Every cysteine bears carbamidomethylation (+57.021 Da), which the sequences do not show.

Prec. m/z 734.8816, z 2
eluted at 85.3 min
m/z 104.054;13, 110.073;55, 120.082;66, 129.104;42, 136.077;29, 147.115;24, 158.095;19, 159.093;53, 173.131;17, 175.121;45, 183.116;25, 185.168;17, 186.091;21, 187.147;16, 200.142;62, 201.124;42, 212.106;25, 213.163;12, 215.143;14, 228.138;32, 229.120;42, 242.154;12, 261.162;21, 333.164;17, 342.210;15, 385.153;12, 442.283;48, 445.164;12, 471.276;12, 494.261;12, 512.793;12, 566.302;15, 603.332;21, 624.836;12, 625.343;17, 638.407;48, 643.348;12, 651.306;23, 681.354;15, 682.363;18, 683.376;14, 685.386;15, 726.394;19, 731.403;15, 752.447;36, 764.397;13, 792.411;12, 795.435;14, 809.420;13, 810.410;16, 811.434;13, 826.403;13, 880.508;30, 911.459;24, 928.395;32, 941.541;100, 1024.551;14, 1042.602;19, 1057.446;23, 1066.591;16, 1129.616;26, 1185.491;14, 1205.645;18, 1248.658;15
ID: ESWWQNPVPGLR 99%
Mods: none | Formula: C68H97N19O18 | Monoisotopic mass: 1467.7259 Da | Error: +15.5 ppm | Protein: 2'-5'-oligoadenylate synthase 3 (OAS3, Q9Y6K5) | Protein positions: 106-117 | Protein's organism: Homo sapiens | Termini: one end was not made by the enzyme | Order not shown by the fragments: E1-W3, P9-L11
Identified fragments: 175.121: y1; 442.283: y4; 638.407: y6; 752.447: y7; 880.508: y8; 1066.591: y9; 928.395: b7; 158.095: y1-NH3; 385.153: b3-H2O; 159.093: W immonium

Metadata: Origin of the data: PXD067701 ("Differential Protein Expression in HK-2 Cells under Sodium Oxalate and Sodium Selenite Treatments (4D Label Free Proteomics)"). Species: Homo sapiens. Human proximal tubular HK-2 cells were exposed to sodium oxalate (with sodium selenite also studied) to investigate oxalate-induced injury and ferroptosis by label-free proteomics. These runs hold untreated HK-2 cells and sodium oxalate-treated cells, three replicates each. Sample details: strain: HK-2; material: cells. The peptides come from proteins digested with trypsin. The peptide ions were fragmented by HCD; the mass spectrometer was Q Exactive.